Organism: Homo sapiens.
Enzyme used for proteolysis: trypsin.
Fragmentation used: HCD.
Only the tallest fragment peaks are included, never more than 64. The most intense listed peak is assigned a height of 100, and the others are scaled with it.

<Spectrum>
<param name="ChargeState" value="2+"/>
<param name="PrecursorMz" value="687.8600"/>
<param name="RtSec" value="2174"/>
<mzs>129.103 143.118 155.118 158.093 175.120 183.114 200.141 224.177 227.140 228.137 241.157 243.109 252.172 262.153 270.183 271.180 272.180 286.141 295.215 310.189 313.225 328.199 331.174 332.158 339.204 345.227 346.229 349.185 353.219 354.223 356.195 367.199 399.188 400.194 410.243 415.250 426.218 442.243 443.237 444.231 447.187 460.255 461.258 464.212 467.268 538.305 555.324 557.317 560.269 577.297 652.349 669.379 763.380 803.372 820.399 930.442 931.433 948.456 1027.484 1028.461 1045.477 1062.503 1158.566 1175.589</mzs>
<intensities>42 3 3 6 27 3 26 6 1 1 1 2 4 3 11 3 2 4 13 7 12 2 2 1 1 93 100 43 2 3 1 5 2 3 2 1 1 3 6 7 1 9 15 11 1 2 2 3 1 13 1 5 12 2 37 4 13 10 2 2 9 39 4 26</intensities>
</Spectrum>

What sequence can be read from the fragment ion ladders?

In neutral form, the 2+ precursor at m/z 687.8600 has a mass of 1373.705 Da.

Start at 19.018 (water plus a proton) and follow the y series from the C-terminus:
y1 175.120: +156.102 = R
y2 262.153: +87.033 = S
y3 349.185: +87.032 = S
y4 464.212: +115.027 = D
y5 577.297: +113.085 = L/I
y6 763.380: +186.083 = W
y7 820.399: +57.019 = G
y8 948.456: +128.057 = Q
y9 1062.503: +114.047 = N
y10 1175.589: +113.086 = L/I
MH+ minus the last y ion: 199.12 = a gap, perhaps A + K

With a proton (1.007) as the starting point, the b ladder from the N-terminus reads:
b2 200.141: +199.134 = a gap, perhaps A + K
b3 313.225: +113.084 = L/I
b5 555.324: +242.099 = a gap, perhaps N + Q

Reading, N- to C-terminus: {199.134}LNQGWLDSSR (unresolved stretches are given as masses). Leu and Ile weigh the same, so both are written L.

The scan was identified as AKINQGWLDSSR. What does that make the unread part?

199.134 Da is AK, whose residues add up to 199.132.
Peptide mass: 1373.705 Da (calculated).

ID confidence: confident, 99%
Peak identities: 349.185 (y3); 1062.503 (y9); 820.399 (y7); 175.120 (y1); 200.141 (b2); 1175.589 (y10); 295.215 (b3-H2O); 577.297 (y5); 931.433 (y8-NH3); 313.225 (b3); 763.380 (y6); 464.212 (y4); 948.456 (y8); 1045.477 (y9-NH3); 158.093 (y1-NH3); 930.442 (y8-H2O); 1158.566 (y10-NH3); 183.114 (b2-NH3); 262.153 (y2); 538.305 (b5-NH3); 410.243 (b4-NH3); 555.324 (b5); 331.174 (y3-H2O); 803.372 (y7-NH3); 243.109 (NQ internal); 228.137 (IN internal); 332.158 (y3-NH3); 652.349 (y11^2+); 356.195 (INQ internal); 560.269 (y5-NH3); 447.187 (y4-NH3)